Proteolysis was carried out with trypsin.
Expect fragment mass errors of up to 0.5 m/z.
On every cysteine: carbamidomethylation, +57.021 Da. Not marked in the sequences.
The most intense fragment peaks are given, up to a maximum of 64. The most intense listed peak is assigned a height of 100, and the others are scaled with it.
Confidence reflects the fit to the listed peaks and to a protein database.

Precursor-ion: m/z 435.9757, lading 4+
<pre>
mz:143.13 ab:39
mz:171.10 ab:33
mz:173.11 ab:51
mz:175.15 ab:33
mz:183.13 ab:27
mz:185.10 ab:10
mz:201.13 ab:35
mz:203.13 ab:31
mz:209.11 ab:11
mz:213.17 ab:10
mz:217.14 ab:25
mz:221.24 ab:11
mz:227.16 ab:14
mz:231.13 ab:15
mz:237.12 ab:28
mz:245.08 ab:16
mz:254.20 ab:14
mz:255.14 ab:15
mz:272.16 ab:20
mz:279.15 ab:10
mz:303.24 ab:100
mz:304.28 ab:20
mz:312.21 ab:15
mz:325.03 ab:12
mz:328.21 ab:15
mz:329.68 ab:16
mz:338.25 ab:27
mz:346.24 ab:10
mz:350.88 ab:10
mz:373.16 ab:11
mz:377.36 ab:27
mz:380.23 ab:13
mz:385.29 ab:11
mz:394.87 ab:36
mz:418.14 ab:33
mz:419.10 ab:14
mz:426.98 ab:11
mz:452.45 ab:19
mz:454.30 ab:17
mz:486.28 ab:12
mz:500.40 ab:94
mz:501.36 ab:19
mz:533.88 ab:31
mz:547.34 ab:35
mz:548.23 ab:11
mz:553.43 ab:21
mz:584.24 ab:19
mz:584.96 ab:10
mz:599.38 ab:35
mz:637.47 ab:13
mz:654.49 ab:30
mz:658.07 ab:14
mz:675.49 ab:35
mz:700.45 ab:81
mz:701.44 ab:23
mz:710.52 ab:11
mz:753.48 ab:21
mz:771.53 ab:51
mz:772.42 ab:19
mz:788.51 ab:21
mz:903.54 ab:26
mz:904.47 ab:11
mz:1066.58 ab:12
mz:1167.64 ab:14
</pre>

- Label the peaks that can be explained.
  173.11 a2, 175.15 y1, 183.13 b2-H2O, 201.13 b2, 303.24 y2, 312.21 b3-H2O, 338.25 y5^2 or b6^2, 394.87 y6^2, 418.14 y3, 452.45 y7^2, 533.88 y8^2 or b9^2, 547.34 y4, 548.23 y4 iso1, 584.24 y9^2, 658.07 y10^2, 675.49 y5, 788.51 y6, 903.54 y7, 904.47 y7 iso1, 1066.58 y8 or b9, 1167.64 y9

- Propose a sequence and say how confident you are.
  VTEPFTYDLKEDKR
Chance of being right: 0.99
Next best: none found

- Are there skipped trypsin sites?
  2 in total, after K10 and K13.